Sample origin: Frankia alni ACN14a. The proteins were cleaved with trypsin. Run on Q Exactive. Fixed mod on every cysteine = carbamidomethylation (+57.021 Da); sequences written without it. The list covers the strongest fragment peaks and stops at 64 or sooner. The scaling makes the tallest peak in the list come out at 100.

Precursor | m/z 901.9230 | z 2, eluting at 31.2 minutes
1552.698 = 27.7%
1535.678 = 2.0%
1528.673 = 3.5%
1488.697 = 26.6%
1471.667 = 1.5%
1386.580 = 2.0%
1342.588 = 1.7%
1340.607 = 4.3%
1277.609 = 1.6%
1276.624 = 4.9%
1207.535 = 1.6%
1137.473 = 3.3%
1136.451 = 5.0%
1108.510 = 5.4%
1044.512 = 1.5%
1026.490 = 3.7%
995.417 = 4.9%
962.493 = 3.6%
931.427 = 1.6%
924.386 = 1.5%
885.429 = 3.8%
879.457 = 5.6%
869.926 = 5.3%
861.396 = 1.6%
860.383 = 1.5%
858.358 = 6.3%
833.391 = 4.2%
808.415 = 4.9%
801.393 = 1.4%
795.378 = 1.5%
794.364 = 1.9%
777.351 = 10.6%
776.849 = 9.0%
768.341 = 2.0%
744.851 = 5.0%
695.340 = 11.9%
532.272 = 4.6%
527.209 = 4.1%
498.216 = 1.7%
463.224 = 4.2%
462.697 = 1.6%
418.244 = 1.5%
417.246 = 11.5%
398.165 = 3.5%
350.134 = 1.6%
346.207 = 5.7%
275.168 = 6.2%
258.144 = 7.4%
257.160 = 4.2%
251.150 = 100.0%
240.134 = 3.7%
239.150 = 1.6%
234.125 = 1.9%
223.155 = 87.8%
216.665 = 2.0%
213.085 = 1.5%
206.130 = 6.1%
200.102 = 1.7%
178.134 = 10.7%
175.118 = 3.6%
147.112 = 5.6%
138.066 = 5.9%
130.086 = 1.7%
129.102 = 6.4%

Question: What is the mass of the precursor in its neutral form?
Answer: By the relation M = (m/z − 1.00728) × 2, M is 1801.831 Da.

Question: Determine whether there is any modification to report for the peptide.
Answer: Yes, the peptide has oxidation on M8.

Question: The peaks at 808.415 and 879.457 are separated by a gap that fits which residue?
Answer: gap=71.042; residue=alanine (A); residue mass=71.037

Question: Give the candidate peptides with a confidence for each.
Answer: HLPDGQEM(ox)AIYDAAQK (confident)

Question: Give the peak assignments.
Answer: 129.102 = y1-H2O, 130.086 = y1-NH3, 147.112 = y1, 200.102 = int(AQ), 213.085 = int(PD), 223.155 = a2, 251.150 = b2, 257.160 = y2-H2O, 258.144 = y2-NH3, 275.168 = y2, 346.207 = y3, 350.134 = int(YDA), 398.165 = int(PDGQ), 417.246 = y4, 462.697 = b8^2, 463.224 = b4, 498.216 = b9^2, 527.209 = int(PDGQE), 532.272 = y5, 695.340 = y6, 744.851 = y14-CH4SO^2, 768.341 = y14-NH3^2, 776.849 = y14^2, 777.351 = b7, 801.393 = y15-CH4SO^2, 808.415 = y7, 833.391 = y15^2, 860.383 = b8-CH4SO, 869.926 = precursor-CH4SO^2, 879.457 = y8, 924.386 = b8, 931.427 = b9-CH4SO, 962.493 = y9-CH4SO, 995.417 = b9, 1026.490 = y9, 1044.512 = b10-CH4SO, 1108.510 = b10, 1340.607 = y12, 1386.580 = b12, 1488.697 = y14-CH4SO, 1528.673 = b14, 1535.678 = y14-NH3, 1552.698 = y14

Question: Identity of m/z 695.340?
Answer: Peak at m/z 695.340, assigned y6: the last 6 residues (YDAAQK), charge 1+.

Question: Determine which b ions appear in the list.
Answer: b2, b4, b7, b8, b9, b10, b12 and b14.